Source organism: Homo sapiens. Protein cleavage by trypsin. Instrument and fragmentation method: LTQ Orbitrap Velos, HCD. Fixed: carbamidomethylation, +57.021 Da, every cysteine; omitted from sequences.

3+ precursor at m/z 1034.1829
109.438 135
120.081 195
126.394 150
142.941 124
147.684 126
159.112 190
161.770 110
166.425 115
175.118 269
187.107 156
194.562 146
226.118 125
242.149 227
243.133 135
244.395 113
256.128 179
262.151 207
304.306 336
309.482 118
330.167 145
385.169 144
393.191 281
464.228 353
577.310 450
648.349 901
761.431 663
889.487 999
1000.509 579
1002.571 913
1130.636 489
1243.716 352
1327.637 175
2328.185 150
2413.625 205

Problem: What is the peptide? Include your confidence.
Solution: VSSELEQARPQTSGEEELQLQLALAMSR
Chance of being right: 0.90
Other candidates: none

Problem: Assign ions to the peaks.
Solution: {"175.118": "y1", "262.151": "y2", "393.191": "y3", "464.228": "y4", "577.310": "y5", "648.349": "y6", "761.431": "y7", "889.487": "y8", "1002.571": "y9", "1130.636": "y10", "1243.716": "y11", "2328.185": "y21", "187.107": "b2", "1000.509": "b9", "256.128": "b3-H2O", "385.169": "b4-H2O", "159.112": "a2", "226.118": "internal PQ", "242.149": "internal LQ", "243.133": "internal EL", "330.167": "internal SEL"}

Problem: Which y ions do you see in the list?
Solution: y1, y2, y3, y4, y5, y6, y7, y8, y9, y10, y11 and y21.

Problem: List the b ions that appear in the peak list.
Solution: b2 and b9.

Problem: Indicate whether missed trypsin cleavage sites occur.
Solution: No.